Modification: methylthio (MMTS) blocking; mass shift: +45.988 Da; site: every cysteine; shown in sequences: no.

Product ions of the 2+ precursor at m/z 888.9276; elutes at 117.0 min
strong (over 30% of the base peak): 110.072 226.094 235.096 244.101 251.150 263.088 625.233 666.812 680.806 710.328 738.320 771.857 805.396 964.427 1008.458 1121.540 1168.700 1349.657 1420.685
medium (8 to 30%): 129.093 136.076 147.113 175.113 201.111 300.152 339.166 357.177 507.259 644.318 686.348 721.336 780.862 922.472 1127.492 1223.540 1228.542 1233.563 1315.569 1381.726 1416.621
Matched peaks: y1+ +K (147.113), y4+ +MQT (507.259), y5+ +H (644.318), y8+ +NSY (1008.458), y9+ +L (1121.540), y11+ +DL (1349.657), y12+ +A (1420.685), b3+ +ENI (357.177), y11-NH3++ (666.812), b3-H2O+ (339.166), Imm-H (110.072), Imm-Y (136.076)
Peptide call: ENIADLLNSYHMQTK
Posterior probability: 90%
PTMs: none | Chemical formula: C76H121N21O26S | Precursor mass error: -6.0 ppm | Matched intensity: 30% | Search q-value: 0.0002 | Protein: 3-hydroxyisobutyryl-CoA hydrolase, mitochondrial (HIBCH, Q5ZJ60) | Protein positions: 237-251 | Protein's organism: Gallus gallus

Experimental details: Sample from Gallus gallus. The sample: strain: specific-pathogen-free White Leghorn; material: spleen; time: 4 days post-infection. Digestion enzyme: trypsin. Measured on Q Exactive.